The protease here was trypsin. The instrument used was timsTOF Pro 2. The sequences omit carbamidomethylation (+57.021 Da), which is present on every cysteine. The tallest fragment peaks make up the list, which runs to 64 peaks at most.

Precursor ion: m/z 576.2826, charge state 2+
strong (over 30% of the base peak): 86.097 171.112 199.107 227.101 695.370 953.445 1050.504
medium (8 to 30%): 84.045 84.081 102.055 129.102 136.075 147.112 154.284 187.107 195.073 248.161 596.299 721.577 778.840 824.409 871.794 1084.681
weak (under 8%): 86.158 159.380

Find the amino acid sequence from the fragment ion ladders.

Precursor m/z 576.2826, charge 2+, neutral mass 1150.551 Da.

y series, C-terminal end first, starting from the mass of water plus a proton (19.018):
y1 147.112: +128.094 = K
y2 248.161: +101.049 = T
y ion 596.299: +348.138 = a stretch that the mass alone does not identify
y ion 695.370: +99.071 = V
y ion 824.409: +129.039 = E
y ion 953.445: +129.036 = E
y ion 1050.504: +97.059 = P
The whole peptide (MH+) lies 101.05 above the last y ion, matching T

That gives TPEEV(348.138 Da)TK; these steps do not settle the rest.

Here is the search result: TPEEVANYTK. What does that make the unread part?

ANY weighs 348.143, for the gap of 348.138.
The peptide's calculated mass is 1150.551 Da.

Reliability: 99%
Assignments: 147.112 (y1); 248.161 (y2); 596.299 (y5); 695.370 (y6); 824.409 (y7); 953.445 (y8); 1050.504 (y9); 199.107 (b2); 129.102 (y1-H2O); 171.112 (a2); 227.101 (int PE); 84.045 (Imm-E-H2O); 84.081 (Imm-K-NH3); 102.055 (Imm-E); 136.075 (Imm-Y)